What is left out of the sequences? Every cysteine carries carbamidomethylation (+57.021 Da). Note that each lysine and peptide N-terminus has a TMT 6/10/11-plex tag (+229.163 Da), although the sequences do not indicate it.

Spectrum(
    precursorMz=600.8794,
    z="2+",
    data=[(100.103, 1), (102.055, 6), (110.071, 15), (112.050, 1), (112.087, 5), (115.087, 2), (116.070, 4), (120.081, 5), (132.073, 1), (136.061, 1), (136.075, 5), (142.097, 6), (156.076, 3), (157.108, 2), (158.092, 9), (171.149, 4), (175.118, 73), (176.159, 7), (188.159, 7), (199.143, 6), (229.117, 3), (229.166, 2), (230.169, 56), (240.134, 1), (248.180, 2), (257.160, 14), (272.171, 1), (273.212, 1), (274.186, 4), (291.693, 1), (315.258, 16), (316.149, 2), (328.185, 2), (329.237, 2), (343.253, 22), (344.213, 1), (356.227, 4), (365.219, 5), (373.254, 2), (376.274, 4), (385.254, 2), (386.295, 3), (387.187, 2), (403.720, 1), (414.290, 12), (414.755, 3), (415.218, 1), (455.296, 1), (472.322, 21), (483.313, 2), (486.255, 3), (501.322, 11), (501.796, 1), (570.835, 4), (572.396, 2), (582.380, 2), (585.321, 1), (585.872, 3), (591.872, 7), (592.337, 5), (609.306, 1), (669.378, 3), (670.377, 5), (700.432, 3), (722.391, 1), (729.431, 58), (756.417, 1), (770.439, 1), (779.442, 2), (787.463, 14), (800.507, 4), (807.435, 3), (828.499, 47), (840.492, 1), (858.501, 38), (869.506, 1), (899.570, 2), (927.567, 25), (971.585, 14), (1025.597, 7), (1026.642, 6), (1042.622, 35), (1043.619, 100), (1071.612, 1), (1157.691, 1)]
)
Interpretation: LASVEVVVR
Match confidence: 99%
Runners-up: none
Mods: only the fixed ones | Formula: C51[13C]4H98N13[15N]O15 | Calculated mass: 1199.7441 Da | Bond coverage: 7 of 8 | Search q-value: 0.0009 | Source protein: Importin N-terminal domain-containing protein (NEMVEDRAFT_v1g30364, A7RIM5) | Organism: Nematostella vectensis | Precursor neutral mass: 1199.744 Da | Residues whose order the peaks leave open: V4-E5
What each peak is:
175.118,y_1+
729.431,b_5+
230.169,tag ion
828.499,b_6+
858.501,y_8+
927.567,b_7+
343.253,b_1+
472.322,y_4+
315.258,a_1+
257.160,y_2-NH3+
787.463,y_7+
414.290,b_2+
501.322,b_3+
158.092,y_1-NH3+
591.872,precursor-H2O++
1026.642,b_8+
102.055,imm. E
199.143,internal-VV
112.087,imm. R-NH3
274.186,y_2+
356.227,y_3-NH3+
171.149,internal-VV-CO
800.507,a_6+
700.432,y_6+
386.295,a_2+
229.117,internal-VE
373.254,y_3+
328.185,internal-VEV
899.570,a_7+
157.108,y_1-H2O+
387.187,internal-ASVE
483.313,b_3-H2O+
582.380,b_4-H2O+
316.149,internal-SVE
415.218,internal-SVEV
770.439,y_7-NH3+
840.492,y_8-H2O+
455.296,y_4-NH3+

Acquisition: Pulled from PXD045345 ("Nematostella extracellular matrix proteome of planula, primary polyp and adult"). The sample was prepared from Nematostella vectensis. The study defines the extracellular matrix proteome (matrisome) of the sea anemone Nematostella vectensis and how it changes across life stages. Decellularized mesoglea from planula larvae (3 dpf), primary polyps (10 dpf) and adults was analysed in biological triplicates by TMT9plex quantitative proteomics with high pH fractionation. Protein digestion was performed with trypsin. The data come from Q Exactive.